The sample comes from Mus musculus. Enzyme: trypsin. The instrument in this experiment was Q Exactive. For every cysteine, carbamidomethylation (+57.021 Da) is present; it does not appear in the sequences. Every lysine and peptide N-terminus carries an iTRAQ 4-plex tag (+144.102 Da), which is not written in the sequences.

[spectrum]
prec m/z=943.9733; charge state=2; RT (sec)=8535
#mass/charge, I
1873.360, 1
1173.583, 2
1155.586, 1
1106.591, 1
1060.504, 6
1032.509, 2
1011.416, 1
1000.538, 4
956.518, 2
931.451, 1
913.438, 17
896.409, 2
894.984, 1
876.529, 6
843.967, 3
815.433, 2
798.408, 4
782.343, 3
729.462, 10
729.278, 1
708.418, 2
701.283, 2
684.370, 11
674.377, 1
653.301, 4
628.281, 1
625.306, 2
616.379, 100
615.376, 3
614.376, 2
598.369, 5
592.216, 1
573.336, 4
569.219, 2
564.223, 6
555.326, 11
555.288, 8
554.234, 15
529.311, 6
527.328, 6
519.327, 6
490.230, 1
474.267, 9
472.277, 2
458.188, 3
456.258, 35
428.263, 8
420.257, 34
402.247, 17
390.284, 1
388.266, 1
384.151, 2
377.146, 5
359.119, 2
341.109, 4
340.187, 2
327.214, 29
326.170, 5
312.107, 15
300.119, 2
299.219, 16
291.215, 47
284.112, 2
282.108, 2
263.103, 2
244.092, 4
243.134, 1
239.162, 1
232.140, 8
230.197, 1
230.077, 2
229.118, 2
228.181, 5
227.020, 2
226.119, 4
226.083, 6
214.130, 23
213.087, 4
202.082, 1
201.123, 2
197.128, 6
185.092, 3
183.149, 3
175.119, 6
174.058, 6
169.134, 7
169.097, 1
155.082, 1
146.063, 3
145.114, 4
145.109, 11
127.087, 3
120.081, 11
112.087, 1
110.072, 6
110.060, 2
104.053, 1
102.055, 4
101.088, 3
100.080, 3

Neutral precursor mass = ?
Subtract 1.00728 from the m/z and multiply the result by 2: 1885.932 Da.

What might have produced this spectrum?
S(ph)IEVENDFLPVEK
Reliability: very strong
Lower-ranked matches: -

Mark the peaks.
m/z 102.055: imm(E)
m/z 120.081: imm(F)
m/z 145.109: cleaved tag
m/z 169.134: int. PV-28
m/z 197.128: int. PV
m/z 201.123: int. EV-28
m/z 202.082: int. ND-28
m/z 226.083: int. EN-18
m/z 229.118: int. EV
m/z 230.077: int. ND
m/z 243.134: int. IE
m/z 244.092: int. EN
m/z 263.103: int. DF
m/z 284.112: a_1
m/z 291.215: y_1
m/z 312.107: b_1
m/z 326.170: int. PVE
m/z 327.214: b_2-98
m/z 341.109: int. END-18
m/z 359.119: int. END
m/z 377.146: int. NDF
m/z 402.247: y_2-18
m/z 420.257: y_2
m/z 456.258: b_3-98
m/z 458.188: int. VEND
m/z 490.230: int. NDFL
m/z 519.327: y_3
m/z 554.234: b_3
m/z 555.326: b_4-98
m/z 598.369: y_4-18
m/z 616.379: y_4
m/z 625.306: a_4
m/z 653.301: b_4
m/z 684.370: b_5-98
m/z 729.462: y_5
m/z 782.343: b_5
m/z 798.408: b_6-98
m/z 876.529: y_6
m/z 894.984: p-98(2+)
m/z 913.438: b_7-98
m/z 1011.416: b_7
m/z 1060.504: b_8-98
m/z 1173.583: b_9-98